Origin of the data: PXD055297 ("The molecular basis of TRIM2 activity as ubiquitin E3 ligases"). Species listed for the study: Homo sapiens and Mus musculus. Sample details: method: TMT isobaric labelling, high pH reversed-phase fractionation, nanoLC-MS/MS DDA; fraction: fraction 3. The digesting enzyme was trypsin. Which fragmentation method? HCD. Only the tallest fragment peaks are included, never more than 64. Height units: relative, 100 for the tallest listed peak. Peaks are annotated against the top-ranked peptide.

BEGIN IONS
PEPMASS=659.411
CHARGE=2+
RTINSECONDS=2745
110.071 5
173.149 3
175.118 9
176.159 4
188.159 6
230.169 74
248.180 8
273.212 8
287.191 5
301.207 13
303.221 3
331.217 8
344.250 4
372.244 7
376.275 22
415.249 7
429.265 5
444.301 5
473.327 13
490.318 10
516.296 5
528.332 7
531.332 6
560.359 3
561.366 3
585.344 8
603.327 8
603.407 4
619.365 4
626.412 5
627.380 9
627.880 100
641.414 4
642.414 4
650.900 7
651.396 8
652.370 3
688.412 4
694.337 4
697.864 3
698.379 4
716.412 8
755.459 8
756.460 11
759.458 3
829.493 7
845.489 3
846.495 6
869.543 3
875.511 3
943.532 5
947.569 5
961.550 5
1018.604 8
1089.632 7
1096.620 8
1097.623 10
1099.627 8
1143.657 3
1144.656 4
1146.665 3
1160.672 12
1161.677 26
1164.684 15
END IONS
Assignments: y1 +K[TMT6plex] = 376.28 | y2 +P = 473.33 | y3 +S = 560.36 | b1 +[TMT6plex]-T = 331.22 | b2 +I = 444.30 | b3 +S = 531.33 | b6 +INS = 845.49 | b4-H2O = 626.41 | a1 = 303.22 | precursor-NH3++ = 650.90 | intact tag = 230.17 | precursor-NH3++ isotope = 651.40
Possible sequences:
1) [TMT6plex]-TISINSPK[TMT6plex] 90%
Backbone bonds with an ion: 6 of 7; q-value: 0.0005; Stretches of unproven order: I4-N5